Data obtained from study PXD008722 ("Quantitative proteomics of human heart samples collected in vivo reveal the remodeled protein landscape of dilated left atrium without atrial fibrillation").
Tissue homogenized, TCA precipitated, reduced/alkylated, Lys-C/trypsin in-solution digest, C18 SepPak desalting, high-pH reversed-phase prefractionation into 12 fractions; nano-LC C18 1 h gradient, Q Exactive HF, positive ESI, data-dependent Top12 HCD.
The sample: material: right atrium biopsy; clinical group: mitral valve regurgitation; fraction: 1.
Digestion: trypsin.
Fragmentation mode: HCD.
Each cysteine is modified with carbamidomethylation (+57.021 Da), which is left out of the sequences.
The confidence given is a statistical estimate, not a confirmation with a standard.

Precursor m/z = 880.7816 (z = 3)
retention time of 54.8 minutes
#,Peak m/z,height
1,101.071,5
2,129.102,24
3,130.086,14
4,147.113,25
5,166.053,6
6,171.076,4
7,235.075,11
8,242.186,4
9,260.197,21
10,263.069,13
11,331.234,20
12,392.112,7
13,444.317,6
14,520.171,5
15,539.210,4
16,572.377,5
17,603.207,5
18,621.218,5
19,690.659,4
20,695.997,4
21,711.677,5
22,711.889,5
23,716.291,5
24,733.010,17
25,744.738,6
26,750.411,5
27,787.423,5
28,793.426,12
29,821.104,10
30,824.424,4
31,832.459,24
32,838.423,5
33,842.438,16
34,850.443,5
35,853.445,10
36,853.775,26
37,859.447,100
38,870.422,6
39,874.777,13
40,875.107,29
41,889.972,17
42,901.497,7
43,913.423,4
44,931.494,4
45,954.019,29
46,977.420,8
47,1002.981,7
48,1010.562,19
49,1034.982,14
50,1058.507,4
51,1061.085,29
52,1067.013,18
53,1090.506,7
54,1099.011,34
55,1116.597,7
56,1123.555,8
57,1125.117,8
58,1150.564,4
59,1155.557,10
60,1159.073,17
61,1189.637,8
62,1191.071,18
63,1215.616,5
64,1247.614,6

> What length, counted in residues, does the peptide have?
Residues: 22.

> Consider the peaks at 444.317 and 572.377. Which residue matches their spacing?
gap=128.060; residue=glutamine (Q); residue mass=128.059

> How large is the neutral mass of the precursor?
Evaluating 3 × (m/z − 1.00728) gives 2639.323 Da.

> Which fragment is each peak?
101.071,imm. Q
129.102,y1-H2O
130.086,y1-NH3
147.113,y1
235.075,a2
242.186,y2-H2O
260.197,y2
263.069,b2
331.234,y3
392.112,b3
444.317,y4
520.171,b4
572.377,y5
603.207,b5-H2O
621.218,b5
711.889,y12^2
716.291,b6-H2O
750.411,y19^3
793.426,y20^3
832.459,y14^2
842.438,y21^3
859.447,p-CH4SO^3
870.422,b14^2
874.777,p-H2O^3
875.107,p-NH3^3
889.972,y15^2
901.497,y8
913.423,b8-CH4SO
954.019,y16^2
977.420,b8
1010.562,y17^2
1034.982,b17^2
1061.085,y18^2
1090.506,b9
1099.011,b18^2
1116.597,y19-NH3^2
1125.117,y19^2
1155.557,b19^2
1189.637,y20^2
1191.071,b20^2
1247.614,b21^2

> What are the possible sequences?
N(+0.98)M(+15.99)EQTIKDLQHRLDEAEQIALK (prob. 0.99)